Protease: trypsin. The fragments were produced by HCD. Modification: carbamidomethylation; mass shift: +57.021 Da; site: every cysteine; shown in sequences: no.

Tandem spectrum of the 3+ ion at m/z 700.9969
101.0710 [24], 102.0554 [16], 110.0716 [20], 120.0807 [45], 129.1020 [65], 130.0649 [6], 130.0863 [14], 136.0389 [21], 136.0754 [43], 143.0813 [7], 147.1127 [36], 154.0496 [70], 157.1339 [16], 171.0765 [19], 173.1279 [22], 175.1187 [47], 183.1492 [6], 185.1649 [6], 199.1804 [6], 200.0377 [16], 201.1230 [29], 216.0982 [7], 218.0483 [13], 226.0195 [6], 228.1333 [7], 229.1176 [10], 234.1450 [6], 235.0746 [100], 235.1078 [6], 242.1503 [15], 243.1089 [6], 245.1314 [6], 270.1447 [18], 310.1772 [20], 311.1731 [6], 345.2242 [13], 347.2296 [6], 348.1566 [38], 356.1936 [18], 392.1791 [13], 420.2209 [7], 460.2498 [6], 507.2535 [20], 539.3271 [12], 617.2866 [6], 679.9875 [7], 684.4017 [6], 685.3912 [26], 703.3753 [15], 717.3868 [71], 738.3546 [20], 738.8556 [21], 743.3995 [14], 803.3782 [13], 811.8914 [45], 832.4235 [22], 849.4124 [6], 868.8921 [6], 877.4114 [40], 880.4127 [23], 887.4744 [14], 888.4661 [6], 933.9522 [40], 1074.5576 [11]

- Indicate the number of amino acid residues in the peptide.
  19 amino acid residues.

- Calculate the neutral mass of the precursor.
  2099.969 Da. Working: subtract the proton mass 1.00728 from the m/z, then multiply by 3.

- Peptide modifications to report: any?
  Yes - oxidation on M2.

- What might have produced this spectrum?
  SM[Oxidation]IMFGSQENKDPLSASSR (very strong)

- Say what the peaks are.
    101.0710 Imm-Q
  102.0554 Imm-E
  120.0807 Imm-F
  171.0765 b2-CH4SO
  173.1279 int(LS-CO)
  175.1187 y1
  201.1230 int(LS)
  216.0982 int(SQ)
  235.0746 b2
  245.1314 int(IM)
  348.1566 b3
  420.2209 y4
  507.2535 y5
  717.3868 y7
  738.3546 y14²⁺
  738.8556 y14²⁺ 13C
  803.3782 y15-NH3²⁺
  811.8914 y15²⁺
  832.4235 y8
  868.8921 y16-NH3²⁺
  877.4114 y16²⁺
  933.9522 y17²⁺
  1074.5576 y10

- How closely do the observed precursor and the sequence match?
  The error is +3.5 ppm relative to the theoretical m/z of 700.9945.